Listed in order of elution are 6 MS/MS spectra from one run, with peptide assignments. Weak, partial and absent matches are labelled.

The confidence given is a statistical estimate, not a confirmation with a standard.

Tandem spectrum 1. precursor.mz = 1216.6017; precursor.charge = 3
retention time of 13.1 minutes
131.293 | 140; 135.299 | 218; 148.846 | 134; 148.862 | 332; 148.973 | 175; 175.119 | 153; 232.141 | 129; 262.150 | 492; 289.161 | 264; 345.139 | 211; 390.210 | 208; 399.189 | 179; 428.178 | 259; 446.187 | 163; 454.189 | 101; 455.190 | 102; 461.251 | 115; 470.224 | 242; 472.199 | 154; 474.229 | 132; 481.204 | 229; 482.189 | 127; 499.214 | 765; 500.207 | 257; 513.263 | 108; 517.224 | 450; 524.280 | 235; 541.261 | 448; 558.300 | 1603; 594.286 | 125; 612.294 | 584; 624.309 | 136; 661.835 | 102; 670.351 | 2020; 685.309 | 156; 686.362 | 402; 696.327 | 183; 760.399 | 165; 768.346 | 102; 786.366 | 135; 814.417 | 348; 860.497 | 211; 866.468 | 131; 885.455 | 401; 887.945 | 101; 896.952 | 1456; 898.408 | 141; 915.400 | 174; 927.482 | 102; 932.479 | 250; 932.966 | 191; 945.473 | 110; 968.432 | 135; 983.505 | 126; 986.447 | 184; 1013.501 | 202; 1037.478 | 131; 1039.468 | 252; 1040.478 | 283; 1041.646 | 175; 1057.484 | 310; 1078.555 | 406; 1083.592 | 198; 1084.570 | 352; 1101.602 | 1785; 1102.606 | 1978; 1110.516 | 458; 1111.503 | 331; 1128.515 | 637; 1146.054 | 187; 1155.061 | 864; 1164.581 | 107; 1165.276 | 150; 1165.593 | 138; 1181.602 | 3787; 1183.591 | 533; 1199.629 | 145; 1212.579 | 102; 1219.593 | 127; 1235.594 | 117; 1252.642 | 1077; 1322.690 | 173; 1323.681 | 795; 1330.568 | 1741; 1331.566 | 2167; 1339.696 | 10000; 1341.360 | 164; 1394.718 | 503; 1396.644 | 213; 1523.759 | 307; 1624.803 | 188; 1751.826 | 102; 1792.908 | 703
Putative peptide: no reliable match

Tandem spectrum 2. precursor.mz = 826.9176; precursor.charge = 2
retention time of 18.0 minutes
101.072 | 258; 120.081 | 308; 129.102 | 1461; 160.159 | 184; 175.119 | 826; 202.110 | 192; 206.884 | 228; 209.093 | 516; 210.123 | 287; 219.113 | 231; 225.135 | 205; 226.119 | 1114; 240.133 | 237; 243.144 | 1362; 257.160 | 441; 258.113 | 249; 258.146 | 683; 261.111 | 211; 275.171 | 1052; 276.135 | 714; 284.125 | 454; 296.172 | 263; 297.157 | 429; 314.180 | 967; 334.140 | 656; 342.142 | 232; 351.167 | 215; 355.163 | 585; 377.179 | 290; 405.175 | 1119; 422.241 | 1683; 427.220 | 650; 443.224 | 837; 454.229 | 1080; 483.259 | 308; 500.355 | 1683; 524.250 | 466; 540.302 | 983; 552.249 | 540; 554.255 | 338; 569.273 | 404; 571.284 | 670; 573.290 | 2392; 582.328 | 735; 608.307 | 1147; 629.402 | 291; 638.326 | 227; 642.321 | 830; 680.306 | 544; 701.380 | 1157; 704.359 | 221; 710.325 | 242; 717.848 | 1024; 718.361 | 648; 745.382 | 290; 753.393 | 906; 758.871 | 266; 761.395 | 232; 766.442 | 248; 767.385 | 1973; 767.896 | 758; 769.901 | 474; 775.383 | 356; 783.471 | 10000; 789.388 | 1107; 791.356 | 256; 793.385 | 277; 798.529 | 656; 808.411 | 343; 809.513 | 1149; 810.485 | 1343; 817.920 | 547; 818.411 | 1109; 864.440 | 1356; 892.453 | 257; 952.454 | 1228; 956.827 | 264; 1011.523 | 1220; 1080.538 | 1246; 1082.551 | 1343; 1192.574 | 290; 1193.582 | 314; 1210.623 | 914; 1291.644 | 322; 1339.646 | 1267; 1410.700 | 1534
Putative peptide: not identified

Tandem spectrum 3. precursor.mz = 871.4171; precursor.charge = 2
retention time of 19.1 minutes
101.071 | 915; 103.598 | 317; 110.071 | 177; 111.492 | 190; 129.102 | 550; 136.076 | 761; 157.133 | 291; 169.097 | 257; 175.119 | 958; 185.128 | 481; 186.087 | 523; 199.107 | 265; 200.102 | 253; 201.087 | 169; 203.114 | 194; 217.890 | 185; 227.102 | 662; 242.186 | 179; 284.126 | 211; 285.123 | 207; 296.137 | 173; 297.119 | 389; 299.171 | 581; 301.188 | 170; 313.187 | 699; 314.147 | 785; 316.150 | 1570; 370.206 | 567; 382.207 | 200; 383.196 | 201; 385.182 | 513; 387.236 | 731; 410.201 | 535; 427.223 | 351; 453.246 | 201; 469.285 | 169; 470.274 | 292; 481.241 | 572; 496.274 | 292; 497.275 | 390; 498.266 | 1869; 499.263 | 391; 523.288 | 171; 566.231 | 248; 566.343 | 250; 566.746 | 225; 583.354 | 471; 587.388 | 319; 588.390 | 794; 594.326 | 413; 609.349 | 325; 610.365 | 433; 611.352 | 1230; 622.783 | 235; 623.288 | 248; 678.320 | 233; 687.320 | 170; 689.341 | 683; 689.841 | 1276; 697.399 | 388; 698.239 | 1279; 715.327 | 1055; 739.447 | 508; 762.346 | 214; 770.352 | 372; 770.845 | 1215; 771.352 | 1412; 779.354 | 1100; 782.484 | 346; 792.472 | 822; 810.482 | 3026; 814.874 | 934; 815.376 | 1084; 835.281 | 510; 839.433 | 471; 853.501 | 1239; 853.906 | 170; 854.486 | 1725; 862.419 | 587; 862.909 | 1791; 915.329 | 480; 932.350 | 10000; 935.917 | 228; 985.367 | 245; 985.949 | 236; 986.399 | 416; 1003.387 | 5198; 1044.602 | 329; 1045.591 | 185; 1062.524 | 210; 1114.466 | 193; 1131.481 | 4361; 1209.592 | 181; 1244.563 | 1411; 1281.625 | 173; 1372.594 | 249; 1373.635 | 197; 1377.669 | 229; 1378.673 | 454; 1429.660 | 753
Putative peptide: not identified

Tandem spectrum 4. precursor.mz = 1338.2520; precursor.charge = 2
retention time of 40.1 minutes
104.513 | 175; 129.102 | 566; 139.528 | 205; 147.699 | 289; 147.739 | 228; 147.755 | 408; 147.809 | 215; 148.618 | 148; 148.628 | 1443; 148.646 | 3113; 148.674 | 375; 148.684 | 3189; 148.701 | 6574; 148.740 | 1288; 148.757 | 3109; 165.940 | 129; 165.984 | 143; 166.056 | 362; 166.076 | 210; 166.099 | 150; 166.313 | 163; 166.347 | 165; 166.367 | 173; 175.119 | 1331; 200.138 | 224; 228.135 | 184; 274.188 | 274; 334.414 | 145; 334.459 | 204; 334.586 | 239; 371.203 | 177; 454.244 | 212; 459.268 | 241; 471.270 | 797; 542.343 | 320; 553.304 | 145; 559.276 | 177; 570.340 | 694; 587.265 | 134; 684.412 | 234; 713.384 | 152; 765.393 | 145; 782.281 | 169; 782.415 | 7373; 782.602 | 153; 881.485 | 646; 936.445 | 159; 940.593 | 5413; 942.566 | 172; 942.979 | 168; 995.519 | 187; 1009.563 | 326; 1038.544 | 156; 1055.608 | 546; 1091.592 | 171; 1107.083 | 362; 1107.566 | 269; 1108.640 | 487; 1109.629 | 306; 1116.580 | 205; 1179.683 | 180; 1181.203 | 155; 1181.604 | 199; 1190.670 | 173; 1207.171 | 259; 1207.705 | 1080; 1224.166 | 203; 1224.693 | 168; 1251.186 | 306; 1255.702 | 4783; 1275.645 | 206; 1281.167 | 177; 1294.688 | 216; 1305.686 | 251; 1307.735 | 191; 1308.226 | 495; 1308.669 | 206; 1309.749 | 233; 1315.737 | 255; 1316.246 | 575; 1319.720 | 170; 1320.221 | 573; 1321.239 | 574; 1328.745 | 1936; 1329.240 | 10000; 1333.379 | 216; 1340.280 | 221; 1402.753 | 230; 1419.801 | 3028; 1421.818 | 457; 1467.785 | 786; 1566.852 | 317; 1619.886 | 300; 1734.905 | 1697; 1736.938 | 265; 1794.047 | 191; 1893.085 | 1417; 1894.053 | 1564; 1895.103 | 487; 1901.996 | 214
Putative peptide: unassigned

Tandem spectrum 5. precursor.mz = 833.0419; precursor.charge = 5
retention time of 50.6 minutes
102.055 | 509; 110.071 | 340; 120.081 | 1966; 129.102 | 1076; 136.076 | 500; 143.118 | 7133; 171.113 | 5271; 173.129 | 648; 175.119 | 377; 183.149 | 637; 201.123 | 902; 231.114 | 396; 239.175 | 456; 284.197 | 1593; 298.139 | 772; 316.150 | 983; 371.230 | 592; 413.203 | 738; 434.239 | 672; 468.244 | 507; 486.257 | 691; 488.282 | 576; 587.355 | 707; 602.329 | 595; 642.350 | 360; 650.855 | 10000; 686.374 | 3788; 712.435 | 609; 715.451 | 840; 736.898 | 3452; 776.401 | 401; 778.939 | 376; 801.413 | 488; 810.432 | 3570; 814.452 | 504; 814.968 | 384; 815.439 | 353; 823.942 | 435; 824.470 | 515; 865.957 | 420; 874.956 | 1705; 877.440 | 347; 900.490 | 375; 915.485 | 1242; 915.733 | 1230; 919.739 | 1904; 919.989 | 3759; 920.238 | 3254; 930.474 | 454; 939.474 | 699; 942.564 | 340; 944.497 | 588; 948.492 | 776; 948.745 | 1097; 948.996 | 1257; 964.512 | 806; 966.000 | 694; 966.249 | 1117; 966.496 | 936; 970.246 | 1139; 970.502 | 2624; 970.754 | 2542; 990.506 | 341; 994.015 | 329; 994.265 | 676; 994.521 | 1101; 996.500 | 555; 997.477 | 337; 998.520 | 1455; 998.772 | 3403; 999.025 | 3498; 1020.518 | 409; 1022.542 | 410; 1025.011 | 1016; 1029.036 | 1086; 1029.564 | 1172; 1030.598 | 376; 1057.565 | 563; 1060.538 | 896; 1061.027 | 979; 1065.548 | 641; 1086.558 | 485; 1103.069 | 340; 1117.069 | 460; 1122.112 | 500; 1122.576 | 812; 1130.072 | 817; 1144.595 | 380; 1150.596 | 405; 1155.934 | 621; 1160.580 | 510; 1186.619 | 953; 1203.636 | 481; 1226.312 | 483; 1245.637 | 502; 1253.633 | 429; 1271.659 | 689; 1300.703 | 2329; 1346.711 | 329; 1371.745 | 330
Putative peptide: not identified

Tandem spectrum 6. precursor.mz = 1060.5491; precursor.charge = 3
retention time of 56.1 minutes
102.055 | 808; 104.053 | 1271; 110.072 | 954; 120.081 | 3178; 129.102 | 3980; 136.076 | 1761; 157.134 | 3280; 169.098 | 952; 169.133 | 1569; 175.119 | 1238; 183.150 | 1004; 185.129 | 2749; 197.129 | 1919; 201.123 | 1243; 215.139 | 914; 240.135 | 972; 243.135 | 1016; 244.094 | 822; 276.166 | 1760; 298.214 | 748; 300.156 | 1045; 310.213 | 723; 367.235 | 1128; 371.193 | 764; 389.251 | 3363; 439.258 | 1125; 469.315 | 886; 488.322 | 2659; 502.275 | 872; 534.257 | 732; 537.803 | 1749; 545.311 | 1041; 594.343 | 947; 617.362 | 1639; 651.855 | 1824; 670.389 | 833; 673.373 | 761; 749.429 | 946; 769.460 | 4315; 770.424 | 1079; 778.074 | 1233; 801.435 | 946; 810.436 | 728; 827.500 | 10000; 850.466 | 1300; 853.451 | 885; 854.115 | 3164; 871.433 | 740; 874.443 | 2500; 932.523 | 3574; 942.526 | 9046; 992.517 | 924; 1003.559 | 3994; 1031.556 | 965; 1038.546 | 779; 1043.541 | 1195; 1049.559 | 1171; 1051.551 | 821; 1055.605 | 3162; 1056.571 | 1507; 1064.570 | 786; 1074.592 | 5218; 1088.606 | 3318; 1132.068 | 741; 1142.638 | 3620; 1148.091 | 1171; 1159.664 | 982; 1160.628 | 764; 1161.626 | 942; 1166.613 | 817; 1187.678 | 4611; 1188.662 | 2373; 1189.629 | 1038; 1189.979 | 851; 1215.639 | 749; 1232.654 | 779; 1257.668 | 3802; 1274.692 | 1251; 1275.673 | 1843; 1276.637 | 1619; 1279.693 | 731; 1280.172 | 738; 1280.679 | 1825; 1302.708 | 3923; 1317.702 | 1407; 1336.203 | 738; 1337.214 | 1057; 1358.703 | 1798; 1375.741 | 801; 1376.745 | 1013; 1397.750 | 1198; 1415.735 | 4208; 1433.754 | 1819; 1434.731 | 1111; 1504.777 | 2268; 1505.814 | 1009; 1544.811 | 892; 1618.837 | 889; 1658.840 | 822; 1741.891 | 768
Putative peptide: none found

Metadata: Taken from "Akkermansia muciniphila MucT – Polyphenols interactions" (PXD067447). Sample species: Akkermansia muciniphila ATCC BAA-835. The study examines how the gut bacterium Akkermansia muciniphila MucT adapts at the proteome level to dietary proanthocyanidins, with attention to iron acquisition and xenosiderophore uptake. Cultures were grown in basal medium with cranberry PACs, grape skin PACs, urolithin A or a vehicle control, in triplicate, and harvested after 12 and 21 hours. Peptides were generated by digestion with trypsin. Recorded with HCD fragmentation (instrument: Orbitrap Exploris 480).